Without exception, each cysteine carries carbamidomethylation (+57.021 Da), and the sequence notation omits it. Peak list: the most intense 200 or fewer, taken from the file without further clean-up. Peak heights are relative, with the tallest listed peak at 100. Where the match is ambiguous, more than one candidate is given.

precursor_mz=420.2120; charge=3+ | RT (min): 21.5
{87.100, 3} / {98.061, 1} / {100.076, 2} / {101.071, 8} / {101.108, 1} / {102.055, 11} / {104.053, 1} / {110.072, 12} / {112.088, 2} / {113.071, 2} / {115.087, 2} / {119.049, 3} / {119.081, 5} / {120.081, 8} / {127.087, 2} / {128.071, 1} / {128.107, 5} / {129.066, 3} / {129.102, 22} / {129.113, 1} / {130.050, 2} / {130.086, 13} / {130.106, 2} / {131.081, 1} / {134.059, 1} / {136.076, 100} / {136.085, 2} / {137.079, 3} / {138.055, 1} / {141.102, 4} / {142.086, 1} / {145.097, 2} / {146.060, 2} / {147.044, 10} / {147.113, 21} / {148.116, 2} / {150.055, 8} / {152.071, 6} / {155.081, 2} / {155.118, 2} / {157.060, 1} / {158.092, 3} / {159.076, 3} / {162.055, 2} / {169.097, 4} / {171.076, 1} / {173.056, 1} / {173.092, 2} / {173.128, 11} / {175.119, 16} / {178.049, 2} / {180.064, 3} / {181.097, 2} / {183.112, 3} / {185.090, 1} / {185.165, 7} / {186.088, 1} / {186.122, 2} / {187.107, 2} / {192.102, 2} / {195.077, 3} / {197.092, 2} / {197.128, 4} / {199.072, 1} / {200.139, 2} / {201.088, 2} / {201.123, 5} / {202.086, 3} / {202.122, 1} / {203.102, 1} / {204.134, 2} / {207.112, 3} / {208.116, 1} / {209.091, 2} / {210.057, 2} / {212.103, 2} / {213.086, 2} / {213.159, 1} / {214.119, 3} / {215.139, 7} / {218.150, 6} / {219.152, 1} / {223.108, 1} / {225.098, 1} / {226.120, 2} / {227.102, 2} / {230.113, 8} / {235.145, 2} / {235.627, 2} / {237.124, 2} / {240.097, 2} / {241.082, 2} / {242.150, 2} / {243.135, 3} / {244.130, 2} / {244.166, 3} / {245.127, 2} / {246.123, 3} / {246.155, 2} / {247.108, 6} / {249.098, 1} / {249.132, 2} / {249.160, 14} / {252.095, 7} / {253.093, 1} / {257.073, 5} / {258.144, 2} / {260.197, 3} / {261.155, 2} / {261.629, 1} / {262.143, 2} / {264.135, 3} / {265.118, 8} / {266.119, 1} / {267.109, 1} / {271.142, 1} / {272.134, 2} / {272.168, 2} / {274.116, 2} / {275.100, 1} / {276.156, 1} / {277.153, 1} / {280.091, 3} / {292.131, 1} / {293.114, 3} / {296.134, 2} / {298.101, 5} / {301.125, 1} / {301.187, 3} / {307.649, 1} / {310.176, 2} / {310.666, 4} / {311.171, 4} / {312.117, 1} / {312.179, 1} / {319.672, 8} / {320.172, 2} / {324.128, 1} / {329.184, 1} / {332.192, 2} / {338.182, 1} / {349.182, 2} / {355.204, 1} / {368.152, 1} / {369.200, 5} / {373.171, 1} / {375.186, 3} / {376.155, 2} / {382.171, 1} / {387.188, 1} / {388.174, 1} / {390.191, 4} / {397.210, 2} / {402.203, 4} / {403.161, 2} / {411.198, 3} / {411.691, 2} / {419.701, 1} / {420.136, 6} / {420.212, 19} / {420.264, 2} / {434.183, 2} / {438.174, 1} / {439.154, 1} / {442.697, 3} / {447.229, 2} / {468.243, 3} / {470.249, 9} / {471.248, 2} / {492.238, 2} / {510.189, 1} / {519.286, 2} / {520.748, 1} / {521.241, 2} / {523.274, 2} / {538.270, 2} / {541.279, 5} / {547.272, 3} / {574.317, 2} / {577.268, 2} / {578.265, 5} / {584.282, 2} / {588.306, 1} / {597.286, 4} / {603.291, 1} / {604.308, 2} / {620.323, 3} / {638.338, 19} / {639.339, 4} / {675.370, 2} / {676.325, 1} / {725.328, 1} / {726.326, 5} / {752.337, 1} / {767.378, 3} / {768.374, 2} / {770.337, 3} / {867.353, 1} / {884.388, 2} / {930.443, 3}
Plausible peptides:
- VTQYEPATGHR: 99%
PTMs: none
Mass error: +3.2 ppm
Intensity explained: 40%
Precursor neutral mass: 1257.614 Da
Peak labels: 101.071 -> immonium Q | 102.055 -> immonium E | 110.072 -> immonium H | 112.088 -> immonium R-17 | 129.113 -> immonium R | 136.076 -> immonium Y | 137.079 -> immonium Y 13C | 158.092 -> y1-17 | 173.128 -> a2 | 175.119 -> y1 | 183.112 -> b2-18 | 201.123 -> b2 | 212.103 -> internal-ATG-18 | 230.113 -> internal-ATG | 235.627 -> y4^2 | 262.143 -> y5-18^2 | 296.134 -> internal-TGH | 301.187 -> a3 | 310.666 -> y6-18^2 | 311.171 -> b3-18 | 312.179 -> y2 | 319.672 -> y6^2 | 320.172 -> y6^2 13C | 329.184 -> b3 | 369.200 -> y3 | 375.186 -> y7-18^2 | 387.188 -> y10^3 | 420.212 -> prec^3 | 470.249 -> y4 | 471.248 -> y4 13C | 520.748 -> y9-18^2 | 521.241 -> y9-17^2 | 523.274 -> y5-18 | 541.279 -> y5 | 620.323 -> y6-18 | 638.338 -> y6 | 639.339 -> y6 13C | 767.378 -> y7 | 930.443 -> y8

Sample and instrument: The study's record names Caenorhabditis elegans and Homo sapiens. Enzyme: trypsin. Fragment spectra were generated by HCD and measured on Q Exactive HF.